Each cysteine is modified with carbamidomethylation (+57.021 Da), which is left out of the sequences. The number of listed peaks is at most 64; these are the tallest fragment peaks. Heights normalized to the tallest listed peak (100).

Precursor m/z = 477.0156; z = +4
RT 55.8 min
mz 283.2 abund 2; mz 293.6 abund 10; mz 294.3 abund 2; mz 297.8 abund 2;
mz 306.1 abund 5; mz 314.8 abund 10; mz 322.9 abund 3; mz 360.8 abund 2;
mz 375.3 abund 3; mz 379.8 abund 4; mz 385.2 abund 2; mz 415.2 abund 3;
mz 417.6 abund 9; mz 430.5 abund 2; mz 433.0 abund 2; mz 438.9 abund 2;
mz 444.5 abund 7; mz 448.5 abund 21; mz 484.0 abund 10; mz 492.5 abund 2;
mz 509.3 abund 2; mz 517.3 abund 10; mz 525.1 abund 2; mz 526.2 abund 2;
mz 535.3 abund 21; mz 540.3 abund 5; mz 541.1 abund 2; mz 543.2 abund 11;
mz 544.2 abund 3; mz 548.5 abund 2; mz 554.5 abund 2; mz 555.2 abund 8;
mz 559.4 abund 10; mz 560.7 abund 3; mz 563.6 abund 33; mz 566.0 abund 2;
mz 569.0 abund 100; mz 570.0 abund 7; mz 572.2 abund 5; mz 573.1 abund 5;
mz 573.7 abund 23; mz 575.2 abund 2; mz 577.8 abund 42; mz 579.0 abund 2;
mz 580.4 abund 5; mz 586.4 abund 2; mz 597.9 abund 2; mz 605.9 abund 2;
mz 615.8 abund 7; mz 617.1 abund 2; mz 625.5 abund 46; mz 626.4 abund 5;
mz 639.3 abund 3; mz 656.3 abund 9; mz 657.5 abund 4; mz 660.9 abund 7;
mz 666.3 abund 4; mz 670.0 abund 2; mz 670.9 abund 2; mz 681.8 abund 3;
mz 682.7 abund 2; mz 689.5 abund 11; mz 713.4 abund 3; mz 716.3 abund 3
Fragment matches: y5 586.4 | y5++ 293.6 | y8++ +HNE 484.0 | y10++ +GI 569.0 | y11++ +L 625.5 | y11+++ 417.6 | b4 415.2 | b5 +Q 543.2 | b6 +L 656.3 | b5 M+1 544.2 | b6 M+1 657.5
Proposed peptide: DGKNQLLGIHNEARRLA
Match probability: 99%
Modifications: none
Formula: C80H137N29O25
Theoretical neutral mass: 1904.0340 Da
Precursor error: -0.4 ppm
Explained intensity: 39%
Bonds covered: 6 of 16
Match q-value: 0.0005
Protein match: Protein vip1 (vip1, P87216)
Location: 205-221
Protein's organism: Schizosaccharomyces pombe
Precursor neutral mass: 1904.033 Da
Order taken from the database: D1-N4, G8-I9, H10-E12, A13-A17

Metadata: The sample material stems from Schizosaccharomyces pombe OY26. Sample details: strain: oy26; material: whole cell lysate; extract: in-gel digest with AspN. Digestion: Asp-N. Instrument: LTQ Orbitrap Elite (fragmentation by CID). Low-resolution MS/MS; allow 0.5 m/z on fragment masses.